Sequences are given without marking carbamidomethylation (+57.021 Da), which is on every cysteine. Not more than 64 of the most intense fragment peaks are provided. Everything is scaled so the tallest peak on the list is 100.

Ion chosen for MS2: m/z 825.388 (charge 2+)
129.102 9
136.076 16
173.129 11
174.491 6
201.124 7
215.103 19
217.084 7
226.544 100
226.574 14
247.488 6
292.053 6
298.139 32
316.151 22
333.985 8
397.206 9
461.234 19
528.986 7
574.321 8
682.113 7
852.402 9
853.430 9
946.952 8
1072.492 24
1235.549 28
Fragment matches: 461.234 (y5) | 574.321 (y6) | 852.402 (y8) | 1072.492 (y10) | 1235.549 (y11) | 215.103 (b2) | 316.151 (b3) | 129.102 (y1-18) | 201.124 (y2-17) | 298.139 (b3-18) | 397.206 (b4-18) | 217.084 (DT internal) | 136.076 (imm(Y))
Putative peptide: VDTVYGYDYLGADAK (prob. 0.99)
Modifications: none
Bond coverage: 7 of 14
Protein match: NADH-ubiquinone oxidoreductase 78 kDa subunit, mitochondrial (FOMPIDRAFT_161048, S8F480)
Position in protein: 449-463
Measured neutral mass: 1648.761 Da
Order taken from the database: V1-D2, G6-Y7, D8-Y9, G11-K15

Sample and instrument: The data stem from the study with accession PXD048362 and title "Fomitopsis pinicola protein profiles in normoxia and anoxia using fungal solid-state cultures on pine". Species: Fomitopsis pinicola. The proteins had been digested by trypsin. Analysis was carried out on Orbitrap Exploris 480.